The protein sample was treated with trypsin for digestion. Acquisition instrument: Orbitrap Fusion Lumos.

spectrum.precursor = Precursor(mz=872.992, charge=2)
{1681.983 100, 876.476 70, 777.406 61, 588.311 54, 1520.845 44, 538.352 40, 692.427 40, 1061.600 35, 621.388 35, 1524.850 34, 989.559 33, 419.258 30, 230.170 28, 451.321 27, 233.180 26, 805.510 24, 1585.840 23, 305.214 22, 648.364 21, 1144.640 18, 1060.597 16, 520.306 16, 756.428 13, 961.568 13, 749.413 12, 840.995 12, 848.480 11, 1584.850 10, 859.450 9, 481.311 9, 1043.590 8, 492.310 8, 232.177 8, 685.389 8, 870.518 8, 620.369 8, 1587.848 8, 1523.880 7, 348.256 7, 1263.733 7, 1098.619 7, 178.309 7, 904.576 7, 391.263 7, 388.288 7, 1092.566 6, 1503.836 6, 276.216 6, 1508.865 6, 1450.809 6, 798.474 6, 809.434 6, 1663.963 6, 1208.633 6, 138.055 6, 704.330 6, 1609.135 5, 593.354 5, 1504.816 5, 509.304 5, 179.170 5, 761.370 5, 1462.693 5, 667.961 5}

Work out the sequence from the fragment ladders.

The precursor ion at m/z 872.992 carries charge 2+, so its neutral mass is 1743.969 Da.

y series, read from the C-terminus, starting from water plus a proton (19.018):
y1 451.321: +432.303 = K(+304.21)
y2 538.352: +87.031 = S
y3 685.389: +147.037 = M(+15.99)
y4 756.428: +71.039 = A
How far from the last y ion to MH+? 988.55 = a stretch that the mass alone does not identify

We read the b series from the N-terminus, starting from a proton (1.007):
b1 419.258: +418.251 = N with the terminal +304.21
b2 520.306: +101.048 = T
b3 648.364: +128.058 = Q
b4 777.406: +129.042 = E
b5 876.476: +99.070 = V
b6 989.559: +113.083 = L/I
b7 1060.597: +71.038 = A
From the final b ion to the full peptide (MH+, water subtracted): 666.37 = a stretch that the mass alone does not identify

matched_peptide = (tmtpro)-NTQEVIAM(ox)SK(tmtpro); calculated_mass = 1743.969 Da. These steps cannot tell L from I.

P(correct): 0.99
Assignments: b5 = 876.476; b4 = 777.406; y2 = 538.352; y4-CH4SO = 692.427; y3-CH4SO = 621.388; b6 = 989.559; b1 = 419.258; y1 = 451.321; y5-CH4SO = 805.510; cleaved tag = 305.214; b3 = 648.364; b7 = 1060.597; b2 = 520.306; y4 = 756.428; a6 = 961.568; a4 = 749.413; parent-CH4SO++ = 840.995; a5 = 848.480; b5-NH3 = 859.450; a2 = 492.310; y3 = 685.389; a3 = 620.369; y6-CH4SO = 904.576; a1 = 391.263